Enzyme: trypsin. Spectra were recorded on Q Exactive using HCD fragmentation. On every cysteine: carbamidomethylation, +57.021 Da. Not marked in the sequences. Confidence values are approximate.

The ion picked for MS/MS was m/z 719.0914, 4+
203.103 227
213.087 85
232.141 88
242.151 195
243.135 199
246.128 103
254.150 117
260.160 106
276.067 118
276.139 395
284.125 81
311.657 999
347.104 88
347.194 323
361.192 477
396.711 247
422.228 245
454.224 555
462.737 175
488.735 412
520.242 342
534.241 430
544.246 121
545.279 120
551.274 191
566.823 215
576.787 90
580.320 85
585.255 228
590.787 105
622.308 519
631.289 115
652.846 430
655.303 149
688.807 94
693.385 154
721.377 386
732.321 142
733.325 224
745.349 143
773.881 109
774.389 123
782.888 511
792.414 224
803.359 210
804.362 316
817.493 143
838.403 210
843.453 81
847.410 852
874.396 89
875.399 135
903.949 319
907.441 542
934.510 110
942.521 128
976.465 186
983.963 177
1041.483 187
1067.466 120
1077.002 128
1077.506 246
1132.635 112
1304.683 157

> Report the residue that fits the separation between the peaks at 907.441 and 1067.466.
A gap of 160.025 fits cysteine (C) with carbamidomethylation, residue mass 160.031.

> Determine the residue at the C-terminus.
Lysine, written K.

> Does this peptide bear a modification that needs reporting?
Modifications to report: none.

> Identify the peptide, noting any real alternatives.
1) RQHEAVADCLEEMGDTVDRLSNSLK, 99%

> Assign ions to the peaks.
b3-17^2 203.103 | internal-AVA 242.151 | internal-LE 243.135 | internal-DC 276.067 | b4^2 276.139 | b5^2 311.657 | internal-ADC 347.104 | b6^2 361.192 | b7^2 396.711 | b3 422.228 | b8^2 454.224 | b9^2 534.241 | b4 551.274 | y10^2 566.823 | b10^2 590.787 | b5 622.308 | y12^2 652.846 | b11^2 655.303 | a6 693.385 | b6 721.377 | y14-18^2 773.881 | y14-18^2 isotope 774.389 | y14^2 782.888 | b7 792.414 | y7 817.493 | y15-18^2 838.403 | y15^2 847.410 | y16^2 903.949 | b8 907.441 | y17^2 983.963 | y18^2 1041.483 | b9 1067.466 | y19^2 1077.002 | y19^2 isotope 1077.506 | y10 1132.635 | y12 1304.683